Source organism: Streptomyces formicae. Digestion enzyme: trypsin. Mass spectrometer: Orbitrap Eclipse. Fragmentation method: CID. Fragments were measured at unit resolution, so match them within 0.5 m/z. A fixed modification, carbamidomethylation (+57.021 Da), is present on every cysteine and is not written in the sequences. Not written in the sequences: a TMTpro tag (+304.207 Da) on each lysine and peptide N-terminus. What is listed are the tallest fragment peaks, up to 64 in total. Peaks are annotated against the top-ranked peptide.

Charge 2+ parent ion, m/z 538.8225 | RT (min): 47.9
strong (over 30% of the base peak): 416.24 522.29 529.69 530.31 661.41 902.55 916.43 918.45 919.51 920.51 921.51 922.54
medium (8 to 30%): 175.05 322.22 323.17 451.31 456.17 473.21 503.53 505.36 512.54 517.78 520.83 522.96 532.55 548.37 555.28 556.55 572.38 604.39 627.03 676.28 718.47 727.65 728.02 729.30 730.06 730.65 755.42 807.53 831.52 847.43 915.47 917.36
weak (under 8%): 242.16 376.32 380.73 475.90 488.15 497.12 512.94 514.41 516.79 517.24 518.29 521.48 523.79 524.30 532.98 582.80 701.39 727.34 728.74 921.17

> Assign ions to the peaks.
* 175.05 = y1
* 416.24 = y4
* 473.21 = y5
* 572.38 = y6
* 701.39 = y7
* 376.32 = b1
* 505.36 = b2
* 604.39 = b3
* 661.41 = b4
* 718.47 = b5
* 831.52 = b6
* 902.55 = b7
* 529.69 = precursor-H2O++

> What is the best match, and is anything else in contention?
AEVGGLAR (very high, 99%)

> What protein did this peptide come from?
Alpha/beta hydrolase fold (KY5_7104, A0A291QKM5), residues 138 to 145.